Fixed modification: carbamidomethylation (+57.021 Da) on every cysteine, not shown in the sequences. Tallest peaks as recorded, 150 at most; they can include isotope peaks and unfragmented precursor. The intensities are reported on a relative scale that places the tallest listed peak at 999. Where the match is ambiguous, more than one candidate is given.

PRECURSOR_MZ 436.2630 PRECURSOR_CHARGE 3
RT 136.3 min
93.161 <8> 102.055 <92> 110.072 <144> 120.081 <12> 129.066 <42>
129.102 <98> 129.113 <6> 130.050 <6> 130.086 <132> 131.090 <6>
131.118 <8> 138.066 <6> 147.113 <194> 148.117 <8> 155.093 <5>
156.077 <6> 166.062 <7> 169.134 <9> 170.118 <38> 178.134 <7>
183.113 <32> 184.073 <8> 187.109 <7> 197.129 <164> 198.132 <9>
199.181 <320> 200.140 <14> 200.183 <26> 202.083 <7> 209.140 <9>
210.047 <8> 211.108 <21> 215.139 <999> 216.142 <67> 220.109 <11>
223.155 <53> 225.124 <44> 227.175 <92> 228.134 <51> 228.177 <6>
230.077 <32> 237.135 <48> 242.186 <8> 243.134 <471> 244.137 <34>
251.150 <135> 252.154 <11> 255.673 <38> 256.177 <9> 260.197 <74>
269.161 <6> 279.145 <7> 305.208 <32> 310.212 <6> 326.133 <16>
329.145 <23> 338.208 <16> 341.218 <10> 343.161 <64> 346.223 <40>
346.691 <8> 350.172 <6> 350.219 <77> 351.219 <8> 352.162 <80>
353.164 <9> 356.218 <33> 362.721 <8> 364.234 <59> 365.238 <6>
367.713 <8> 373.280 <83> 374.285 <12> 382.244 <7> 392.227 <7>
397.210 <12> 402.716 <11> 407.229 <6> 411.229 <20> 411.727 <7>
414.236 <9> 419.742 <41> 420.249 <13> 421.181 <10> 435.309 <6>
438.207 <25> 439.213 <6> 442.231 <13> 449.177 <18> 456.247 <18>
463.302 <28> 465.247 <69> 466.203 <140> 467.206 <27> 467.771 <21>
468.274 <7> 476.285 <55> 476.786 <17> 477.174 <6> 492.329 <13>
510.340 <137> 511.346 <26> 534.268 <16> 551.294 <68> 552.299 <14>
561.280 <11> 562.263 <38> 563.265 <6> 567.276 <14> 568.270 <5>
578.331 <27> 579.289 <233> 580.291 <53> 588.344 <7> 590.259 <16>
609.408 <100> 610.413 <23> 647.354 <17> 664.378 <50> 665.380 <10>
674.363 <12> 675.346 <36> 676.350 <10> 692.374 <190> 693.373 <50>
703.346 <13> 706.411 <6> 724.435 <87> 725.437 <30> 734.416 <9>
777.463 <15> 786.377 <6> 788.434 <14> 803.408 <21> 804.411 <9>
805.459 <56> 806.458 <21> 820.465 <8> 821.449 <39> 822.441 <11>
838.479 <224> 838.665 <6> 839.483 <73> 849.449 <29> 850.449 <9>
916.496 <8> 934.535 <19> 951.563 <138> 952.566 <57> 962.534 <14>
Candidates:
1. IEILNDVHLIK (confident, 99%)
Theoretical neutral mass: 1305.7656 Da; Share of listed intensity explained: 75%; Bond coverage: 9 of 10; From protein: Large ribosomal subunit protein uL10 (rplp-0, Q93572); Species: Caenorhabditis elegans; Neutral mass: 1305.767 Da; Specificity: one end was not made by the enzyme; Order not fixed by the main ion series: I1-E2
Fragment matches: 102.055 Imm-E, 110.072 Imm-H, 129.102 y1-H2O, 130.086 y1-NH3, 131.090 y1-NH3 13C, 147.113 y1, 148.117 y1 13C, 199.181 int IL-CO, 200.140 int LN-CO, 200.183 int IL-CO 13C, 202.083 int ND-CO, 209.140 int VH-CO, 215.139 a2, 216.142 a2 13C, 223.155 int HL-CO, 225.124 b2-H2O, 227.175 int IL, 228.134 int LN, 228.177 int IL 13C, 230.077 int ND, 237.135 int VH, 242.186 y2-H2O, 243.134 b2, 244.137 b2 13C, 251.150 int HL, 252.154 int HL 13C, 255.673 y4 2+, 256.177 y4 2+ 13C, 260.197 y2, 305.208 y5 2+, 329.145 int NDV, 338.208 b3-H2O, 341.218 int ILN, 343.161 int LND, 350.219 int VHL, 351.219 int VHL 13C, 352.162 int DVH, 353.164 int DVH 13C, 356.218 b3, 362.721 y6 2+, 364.234 int HLI, 365.238 int HLI 13C, 373.280 y3, 374.285 y3 13C, 411.229 y7-NH3 2+, 411.727 y7-NH3 2+ 13C, 419.742 y7 2+, 442.231 int LNDV, 456.247 int ILND, 463.302 int VHLI, 465.247 int DVHL, 466.203 int NDVH, 467.206 int NDVH 13C, 467.771 y8-NH3 2+, 468.274 y8-NH3 2+ 13C, 476.285 y8 2+, 476.786 y8 2+ 13C, 492.329 y4-H2O, 510.340 y4, 511.346 y4 13C, 588.344 y10-H2O 2+, 609.408 y5, 610.413 y5 13C, 724.435 y6, 725.437 y6 13C, 820.465 y7-H2O, 821.449 y7-NH3, 838.479 y7, 839.483 y7 13C, 916.496 b8-H2O, 934.535 y8-NH3, 951.563 y8, 952.566 y8 13C

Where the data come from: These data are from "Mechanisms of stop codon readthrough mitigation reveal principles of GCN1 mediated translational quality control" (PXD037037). The study covers Caenorhabditis elegans and Homo sapiens. For digestion, trypsin was used. MS/MS on Q Exactive HF, fragmentation by HCD.